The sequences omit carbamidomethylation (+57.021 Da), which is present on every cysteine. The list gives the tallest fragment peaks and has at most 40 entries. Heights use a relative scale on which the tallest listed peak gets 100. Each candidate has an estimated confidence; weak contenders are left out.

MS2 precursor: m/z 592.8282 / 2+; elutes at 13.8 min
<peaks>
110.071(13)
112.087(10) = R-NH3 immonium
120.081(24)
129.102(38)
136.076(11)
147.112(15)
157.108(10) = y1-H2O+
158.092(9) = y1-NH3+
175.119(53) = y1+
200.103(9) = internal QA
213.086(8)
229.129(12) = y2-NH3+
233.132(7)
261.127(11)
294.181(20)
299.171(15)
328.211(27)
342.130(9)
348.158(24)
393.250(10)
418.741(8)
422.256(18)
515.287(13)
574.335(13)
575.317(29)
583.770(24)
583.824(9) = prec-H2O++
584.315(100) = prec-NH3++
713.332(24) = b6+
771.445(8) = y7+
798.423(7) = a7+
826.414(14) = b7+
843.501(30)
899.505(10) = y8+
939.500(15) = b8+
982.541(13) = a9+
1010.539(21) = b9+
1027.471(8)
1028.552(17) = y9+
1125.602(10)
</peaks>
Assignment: REQANNILAR
Conf.: 99%
Chemical formula: C48H85N19O16
Precursor error: -0.3 ppm
Share of listed intensity explained: 47%
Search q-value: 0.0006
From protein: Coagulation factor X (F10, P00742)
Protein's organism: Homo sapiens

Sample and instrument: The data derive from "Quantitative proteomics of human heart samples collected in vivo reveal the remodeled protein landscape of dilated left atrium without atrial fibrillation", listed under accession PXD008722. Origin (species): Homo sapiens. Sample details: material: right atrium biopsy; clinical group: mitral valve regurgitation; fraction: 1. The digestion used trypsin. The instrument in this experiment was Q Exactive; ions were fragmented by HCD.